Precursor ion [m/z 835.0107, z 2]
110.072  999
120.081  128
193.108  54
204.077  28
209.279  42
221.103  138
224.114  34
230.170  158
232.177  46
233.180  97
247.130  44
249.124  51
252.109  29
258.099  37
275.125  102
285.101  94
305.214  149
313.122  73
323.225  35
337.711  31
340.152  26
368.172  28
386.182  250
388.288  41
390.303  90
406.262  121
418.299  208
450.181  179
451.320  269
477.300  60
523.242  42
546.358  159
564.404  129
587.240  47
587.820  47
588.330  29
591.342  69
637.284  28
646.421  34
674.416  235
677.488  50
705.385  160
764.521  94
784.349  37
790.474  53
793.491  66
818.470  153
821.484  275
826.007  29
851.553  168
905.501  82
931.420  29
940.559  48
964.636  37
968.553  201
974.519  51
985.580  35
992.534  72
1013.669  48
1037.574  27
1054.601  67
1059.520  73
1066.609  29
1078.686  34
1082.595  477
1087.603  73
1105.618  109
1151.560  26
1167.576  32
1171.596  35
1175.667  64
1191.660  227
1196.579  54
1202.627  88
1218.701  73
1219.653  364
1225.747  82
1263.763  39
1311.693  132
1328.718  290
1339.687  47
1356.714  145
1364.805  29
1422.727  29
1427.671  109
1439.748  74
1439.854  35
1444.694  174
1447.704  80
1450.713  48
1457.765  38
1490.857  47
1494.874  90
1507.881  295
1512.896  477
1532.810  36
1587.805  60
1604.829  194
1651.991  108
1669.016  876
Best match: [TMTpro]-TANNISSLLK[TMTpro]
ID confidence: 0.99
Modifications: a TMTpro tag on the N-terminus and a TMTpro tag on K10 | Calculated monoisotopic mass: 1668.0067 Da | Precursor error: +0.1 ppm | Share of listed intensity explained: 26% | Source protein: THUMP domain-containing protein 3 (THUMPD3, A0A9F2R525)
Annotated peaks: [(305.214, "cleaved tag"), (406.262, "b1"), (451.320, "y1"), (477.300, "b2"), (564.404, "y2"), (591.342, "b3"), (677.488, "y3"), (705.385, "b4"), (764.521, "y4"), (790.474, "a5"), (818.470, "b5"), (826.007, "prec-H2O²⁺"), (851.553, "y5"), (905.501, "b6"), (964.636, "y6"), (974.519, "b7-H2O"), (992.534, "b7"), (1078.686, "y7"), (1087.603, "b8-H2O"), (1105.618, "b8"), (1218.701, "b9"), (1263.763, "y9"), (1669.016, "prec")]

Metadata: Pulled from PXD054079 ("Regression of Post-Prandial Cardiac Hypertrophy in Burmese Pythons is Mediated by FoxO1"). The biological material was derived from Python bivittatus. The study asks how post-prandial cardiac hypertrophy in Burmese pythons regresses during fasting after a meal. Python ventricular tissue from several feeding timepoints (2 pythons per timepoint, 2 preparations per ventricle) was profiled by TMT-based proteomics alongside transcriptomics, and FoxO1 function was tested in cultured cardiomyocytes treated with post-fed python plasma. Conditions of this sample: material: heart ventricle tissue; mixed: pooled feeding timepoints (TMT multiplex). Protease: trypsin. Note that the instrument was Q Exactive HF-X. Processing: isotope clusters collapsed and converted to charge 1; other peaks left as measured.